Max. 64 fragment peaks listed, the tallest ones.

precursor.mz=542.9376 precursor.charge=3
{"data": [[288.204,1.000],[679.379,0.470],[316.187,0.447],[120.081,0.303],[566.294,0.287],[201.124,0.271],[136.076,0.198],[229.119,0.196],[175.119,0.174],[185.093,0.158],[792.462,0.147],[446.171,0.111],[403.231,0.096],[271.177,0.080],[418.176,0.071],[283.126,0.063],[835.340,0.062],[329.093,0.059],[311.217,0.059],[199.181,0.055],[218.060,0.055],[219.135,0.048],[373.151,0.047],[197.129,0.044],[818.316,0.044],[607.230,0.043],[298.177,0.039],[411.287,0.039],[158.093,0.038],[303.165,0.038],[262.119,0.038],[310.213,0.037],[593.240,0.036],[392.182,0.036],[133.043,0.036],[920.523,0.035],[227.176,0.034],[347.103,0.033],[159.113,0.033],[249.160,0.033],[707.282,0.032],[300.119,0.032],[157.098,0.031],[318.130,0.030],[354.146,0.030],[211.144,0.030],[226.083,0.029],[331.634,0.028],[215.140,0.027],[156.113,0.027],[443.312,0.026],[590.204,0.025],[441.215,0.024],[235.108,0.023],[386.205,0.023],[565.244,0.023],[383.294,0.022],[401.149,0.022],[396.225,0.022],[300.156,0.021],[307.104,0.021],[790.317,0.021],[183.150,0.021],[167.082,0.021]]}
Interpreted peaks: y1 (175.119); y2 (288.204); y3 (403.231); y4 (566.294); y5 (679.379); y6 (792.462); y7 (920.523); b2 (229.119); b4 (446.171); b5 (593.240); b6 (707.282); b7 (835.340); y1-NH3 (158.093); y2-NH3 (271.177); y3-NH3 (386.205); b7-NH3 (818.316); a2 (201.124); a4 (418.176); a5 (565.244); internal LL-CO (199.181); internal GC(+57.02) (218.060); internal LL (227.176); internal FN (262.119); internal EGC(+57.02)-H2O (329.093); internal EGC(+57.02) (347.103); internal LYD (392.182); F immonium (120.081); C(cam) immonium (133.043); Y immonium (136.076)
Matches:
#1 VEGC(+57.02)FNQLLYDIR | near certain
Modified residues: carbamidomethylation on C4; Chemical formula: C72H111N19O22S; Monoisotopic mass: 1625.7872 Da; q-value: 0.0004; From protein: Tetraspanin-1 (TSPAN1, O60635); Taxon: Homo sapiens; Stretches of unproven order: V1-E2, G3-C4

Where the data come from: The sample is from Homo sapiens. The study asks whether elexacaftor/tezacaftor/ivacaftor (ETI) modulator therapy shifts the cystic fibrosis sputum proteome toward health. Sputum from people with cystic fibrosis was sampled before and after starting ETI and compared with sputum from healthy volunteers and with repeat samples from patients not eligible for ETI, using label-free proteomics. Conditions of this sample: material: sputum. The protein sample was treated with trypsin for digestion. The spectra were recorded on Q Exactive HF.